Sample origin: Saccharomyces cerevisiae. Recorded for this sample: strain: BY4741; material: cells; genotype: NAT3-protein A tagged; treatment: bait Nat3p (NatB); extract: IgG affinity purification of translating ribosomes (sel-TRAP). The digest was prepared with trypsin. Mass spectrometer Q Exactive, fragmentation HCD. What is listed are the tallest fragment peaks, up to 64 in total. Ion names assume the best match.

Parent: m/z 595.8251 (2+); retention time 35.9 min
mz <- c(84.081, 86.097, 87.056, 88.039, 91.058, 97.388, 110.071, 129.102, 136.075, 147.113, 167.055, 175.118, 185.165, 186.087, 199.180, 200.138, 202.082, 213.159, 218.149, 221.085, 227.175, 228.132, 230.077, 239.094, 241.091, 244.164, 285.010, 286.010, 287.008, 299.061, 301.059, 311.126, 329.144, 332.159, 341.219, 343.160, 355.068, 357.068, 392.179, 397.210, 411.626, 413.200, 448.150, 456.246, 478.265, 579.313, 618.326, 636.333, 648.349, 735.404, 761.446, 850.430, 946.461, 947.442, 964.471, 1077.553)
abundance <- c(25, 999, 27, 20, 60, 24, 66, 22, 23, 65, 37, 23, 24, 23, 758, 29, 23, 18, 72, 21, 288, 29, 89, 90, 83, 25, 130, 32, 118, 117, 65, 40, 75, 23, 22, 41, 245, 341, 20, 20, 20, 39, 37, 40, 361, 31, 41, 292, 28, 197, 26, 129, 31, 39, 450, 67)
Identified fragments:
* 147.113 = y1
* 218.149 = y2
* 478.265 = y4
* 579.313 = y5
* 636.333 = y6
* 735.404 = y7
* 850.430 = y8
* 964.471 = y9
* 1077.553 = y10
* 227.175 = b2
* 341.219 = b3
* 456.246 = b4
* 129.102 = y1-H2O
* 200.138 = y2-H2O
* 618.326 = y6-H2O
* 946.461 = y9-H2O
* 947.442 = y9-NH3
* 199.180 = a2
* 202.082 = internal-ND-CO
* 228.132 = internal-LN
* 230.077 = internal-ND
* 329.144 = internal-NDV
* 332.159 = internal-PYA
* 343.160 = internal-LND
* 84.081 = imm K-NH3
* 86.097 = imm L/I
* 87.056 = imm N
* 88.039 = imm D
* 136.075 = imm Y
Peptide call: ILNDVGTPYAK (firm, 99%)
PTMs: none
Share of listed intensity explained: 71%
Bonds covered: 9 of 10
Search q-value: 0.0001
Neutral mass: 1189.636 Da
Order not shown by the fragments: P8-Y9